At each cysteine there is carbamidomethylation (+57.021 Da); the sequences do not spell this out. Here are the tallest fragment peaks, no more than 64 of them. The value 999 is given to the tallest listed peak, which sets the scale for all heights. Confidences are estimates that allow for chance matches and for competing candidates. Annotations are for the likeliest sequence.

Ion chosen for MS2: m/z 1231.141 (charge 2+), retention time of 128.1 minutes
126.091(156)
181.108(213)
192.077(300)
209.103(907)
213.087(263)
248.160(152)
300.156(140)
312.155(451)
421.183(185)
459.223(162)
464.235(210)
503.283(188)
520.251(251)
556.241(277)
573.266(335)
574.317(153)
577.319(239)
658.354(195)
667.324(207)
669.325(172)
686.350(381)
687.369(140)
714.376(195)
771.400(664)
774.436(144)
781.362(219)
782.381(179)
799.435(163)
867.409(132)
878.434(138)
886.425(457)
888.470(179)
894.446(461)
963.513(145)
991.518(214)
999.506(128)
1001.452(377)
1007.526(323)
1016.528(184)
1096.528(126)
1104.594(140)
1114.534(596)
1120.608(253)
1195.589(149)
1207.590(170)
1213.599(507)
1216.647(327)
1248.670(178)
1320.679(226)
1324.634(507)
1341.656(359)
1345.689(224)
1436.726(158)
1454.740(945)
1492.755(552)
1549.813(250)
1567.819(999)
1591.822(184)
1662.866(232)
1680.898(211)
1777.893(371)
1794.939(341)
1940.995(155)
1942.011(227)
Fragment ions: {"248.160": "y2 +TK", "464.235": "y4 +TD", "577.319": "y5 +L", "714.376": "y6 +H", "771.400": "y7 +G", "886.425": "y8 +D", "1001.452": "y9 +D", "1114.534": "y10 +L", "1213.599": "y11 +V", "1341.656": "y12 +Q", "1454.740": "y13 +L", "1567.819": "y14 +L", "1680.898": "y15 +I", "1794.939": "y16 +N", "1942.011": "y17 +F", "209.103": "b2 +AH", "421.183": "b4 +PD", "520.251": "b5 +V", "667.324": "b6 +F", "781.362": "b7 +N", "894.446": "b8 +I", "1007.526": "b9 +L", "1120.608": "b10 +L", "1248.670": "b11 +Q", "999.506": "b18^2", "1096.528": "y10-H2O", "1195.589": "y11-H2O", "1324.634": "y12-NH3", "1436.726": "y13-H2O", "1549.813": "y14-H2O", "181.108": "a2", "213.087": "internal PD", "312.155": "internal PDV", "459.223": "internal PDVF", "573.266": "internal PDVFN", "686.350": "internal PDVFNI"}
Possible peptides: {"AHPDVFNILLQVLDDGHLTDTK": "99%"}
Modified residues: none
Molecular formula: C110H173N29O35
Theoretical neutral mass: 2460.2649 Da
Backbone bonds with an ion: 17 of 21
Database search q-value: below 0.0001
Source protein: ATP-dependent Clp protease ATP-binding subunit ClpC (clpC, Q99W78)
Protein's organism: Staphylococcus aureus
Order not shown by the fragments: A1-H2, P3-D4, T19-D20, T21-K22

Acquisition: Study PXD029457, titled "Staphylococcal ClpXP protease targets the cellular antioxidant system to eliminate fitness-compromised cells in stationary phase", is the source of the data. The sample derives from Staphylococcus aureus. The enzyme used for digestion was trypsin. Note that the instrument was Orbitrap Fusion Lumos.